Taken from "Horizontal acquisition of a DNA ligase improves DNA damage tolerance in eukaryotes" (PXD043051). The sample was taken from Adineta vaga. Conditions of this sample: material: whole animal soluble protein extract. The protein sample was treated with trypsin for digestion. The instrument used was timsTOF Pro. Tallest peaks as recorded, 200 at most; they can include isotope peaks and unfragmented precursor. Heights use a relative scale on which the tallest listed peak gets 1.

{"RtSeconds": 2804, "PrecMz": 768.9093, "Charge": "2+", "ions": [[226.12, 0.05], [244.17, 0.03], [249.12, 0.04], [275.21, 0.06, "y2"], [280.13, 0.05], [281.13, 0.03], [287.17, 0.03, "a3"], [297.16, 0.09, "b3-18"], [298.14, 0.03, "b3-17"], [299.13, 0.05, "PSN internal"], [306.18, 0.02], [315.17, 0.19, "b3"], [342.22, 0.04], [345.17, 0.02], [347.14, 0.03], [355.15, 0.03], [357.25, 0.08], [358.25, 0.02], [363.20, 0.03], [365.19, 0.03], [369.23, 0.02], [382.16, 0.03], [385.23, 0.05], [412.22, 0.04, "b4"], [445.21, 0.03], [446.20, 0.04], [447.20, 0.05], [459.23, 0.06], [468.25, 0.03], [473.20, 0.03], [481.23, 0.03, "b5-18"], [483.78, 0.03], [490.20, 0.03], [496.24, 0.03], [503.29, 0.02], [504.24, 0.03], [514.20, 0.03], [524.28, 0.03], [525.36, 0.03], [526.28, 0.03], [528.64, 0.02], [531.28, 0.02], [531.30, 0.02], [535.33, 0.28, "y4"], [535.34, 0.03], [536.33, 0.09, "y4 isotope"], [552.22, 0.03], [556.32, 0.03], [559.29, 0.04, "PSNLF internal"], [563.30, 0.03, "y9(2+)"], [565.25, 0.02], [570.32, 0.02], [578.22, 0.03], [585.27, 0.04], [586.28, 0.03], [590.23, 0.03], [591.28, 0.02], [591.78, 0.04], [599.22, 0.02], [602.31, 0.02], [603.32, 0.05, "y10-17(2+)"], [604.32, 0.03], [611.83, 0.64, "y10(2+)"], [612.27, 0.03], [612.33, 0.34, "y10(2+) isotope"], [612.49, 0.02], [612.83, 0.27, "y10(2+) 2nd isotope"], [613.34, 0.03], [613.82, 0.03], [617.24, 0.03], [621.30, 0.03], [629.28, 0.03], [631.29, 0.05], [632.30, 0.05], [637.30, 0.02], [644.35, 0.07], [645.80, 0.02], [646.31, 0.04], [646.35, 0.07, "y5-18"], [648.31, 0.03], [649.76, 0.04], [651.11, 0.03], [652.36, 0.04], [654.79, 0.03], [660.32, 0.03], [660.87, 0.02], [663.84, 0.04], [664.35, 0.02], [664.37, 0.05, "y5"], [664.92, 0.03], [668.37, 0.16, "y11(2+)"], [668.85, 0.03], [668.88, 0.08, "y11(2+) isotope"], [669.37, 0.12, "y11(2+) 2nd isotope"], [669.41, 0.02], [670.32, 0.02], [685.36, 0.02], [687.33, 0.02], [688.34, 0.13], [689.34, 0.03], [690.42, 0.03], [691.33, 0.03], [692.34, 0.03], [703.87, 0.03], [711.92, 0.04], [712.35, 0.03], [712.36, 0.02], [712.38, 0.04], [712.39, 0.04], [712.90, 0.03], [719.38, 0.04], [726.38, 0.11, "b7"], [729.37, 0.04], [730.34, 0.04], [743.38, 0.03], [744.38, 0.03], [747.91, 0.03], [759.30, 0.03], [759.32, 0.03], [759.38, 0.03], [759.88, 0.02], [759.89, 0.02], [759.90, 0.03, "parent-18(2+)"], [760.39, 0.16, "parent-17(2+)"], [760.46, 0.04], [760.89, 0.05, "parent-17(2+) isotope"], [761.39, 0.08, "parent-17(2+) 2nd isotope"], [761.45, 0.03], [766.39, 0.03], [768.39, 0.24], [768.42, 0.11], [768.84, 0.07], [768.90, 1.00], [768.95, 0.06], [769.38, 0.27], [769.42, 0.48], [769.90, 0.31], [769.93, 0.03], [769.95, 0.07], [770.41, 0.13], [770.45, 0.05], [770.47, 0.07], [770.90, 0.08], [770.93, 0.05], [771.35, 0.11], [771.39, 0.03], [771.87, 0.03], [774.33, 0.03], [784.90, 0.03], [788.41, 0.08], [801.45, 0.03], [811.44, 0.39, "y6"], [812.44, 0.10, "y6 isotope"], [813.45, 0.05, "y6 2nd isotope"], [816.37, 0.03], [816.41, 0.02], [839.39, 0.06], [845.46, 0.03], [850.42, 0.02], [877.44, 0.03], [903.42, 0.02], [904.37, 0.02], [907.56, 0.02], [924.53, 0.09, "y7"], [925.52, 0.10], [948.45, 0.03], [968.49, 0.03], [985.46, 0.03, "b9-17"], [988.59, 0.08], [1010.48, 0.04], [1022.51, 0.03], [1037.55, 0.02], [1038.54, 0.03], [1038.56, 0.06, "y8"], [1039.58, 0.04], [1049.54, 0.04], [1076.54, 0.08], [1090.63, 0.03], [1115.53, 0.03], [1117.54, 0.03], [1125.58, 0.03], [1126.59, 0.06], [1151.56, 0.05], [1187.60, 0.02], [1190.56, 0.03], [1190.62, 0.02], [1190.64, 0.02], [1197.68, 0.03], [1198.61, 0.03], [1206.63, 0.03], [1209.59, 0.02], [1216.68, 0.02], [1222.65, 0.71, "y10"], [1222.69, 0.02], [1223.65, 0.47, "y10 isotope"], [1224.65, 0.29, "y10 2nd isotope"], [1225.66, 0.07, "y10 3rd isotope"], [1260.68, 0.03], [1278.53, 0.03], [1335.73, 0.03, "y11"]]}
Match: NSLPSNLFEPYKK
Reliability: secure, 99%
Chemical formula: C71H109N17O21 | Calculated monoisotopic mass: 1535.7984 Da | Share of listed intensity explained: 40% | Backbone bonds with an ion: 9 of 12 | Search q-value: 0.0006 | Measured neutral mass: 1535.804 Da | Stretches of unproven order: N1-S2, P10-Y11